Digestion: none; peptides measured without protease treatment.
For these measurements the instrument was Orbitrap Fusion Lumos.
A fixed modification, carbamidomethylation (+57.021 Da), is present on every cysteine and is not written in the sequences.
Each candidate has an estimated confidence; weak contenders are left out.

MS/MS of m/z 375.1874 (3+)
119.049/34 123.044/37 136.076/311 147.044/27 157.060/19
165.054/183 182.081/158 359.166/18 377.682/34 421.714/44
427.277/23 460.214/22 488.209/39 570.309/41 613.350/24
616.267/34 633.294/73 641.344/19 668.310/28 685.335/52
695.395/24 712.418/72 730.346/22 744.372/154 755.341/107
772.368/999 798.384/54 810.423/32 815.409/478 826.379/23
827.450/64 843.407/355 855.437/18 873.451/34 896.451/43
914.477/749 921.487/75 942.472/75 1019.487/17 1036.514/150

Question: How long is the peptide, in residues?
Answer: Its length is 9 residues.

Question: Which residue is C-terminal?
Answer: Y = tyrosine.

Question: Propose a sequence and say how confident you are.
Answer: SDREQRAVY (0.99)

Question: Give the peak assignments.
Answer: 772.37 [b6], 914.48 [a8], 815.41 [a7], 843.41 [b7], 136.08 [imm Y], 182.08 [y1], 744.37 [a6], 1036.51 [y8], 755.34 [b6-NH3], 921.49 [y7], 942.47 [b8], 570.31 [internal REQR], 488.21 [b4], 616.27 [b5], 377.68 [b6-H2O²⁺], 826.38 [b7-NH3], 460.21 [a4], 359.17 [b3], 1019.49 [y8-NH3]

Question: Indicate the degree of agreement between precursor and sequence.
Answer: The theoretical m/z is 375.1879, which gives an error of -1.3 ppm.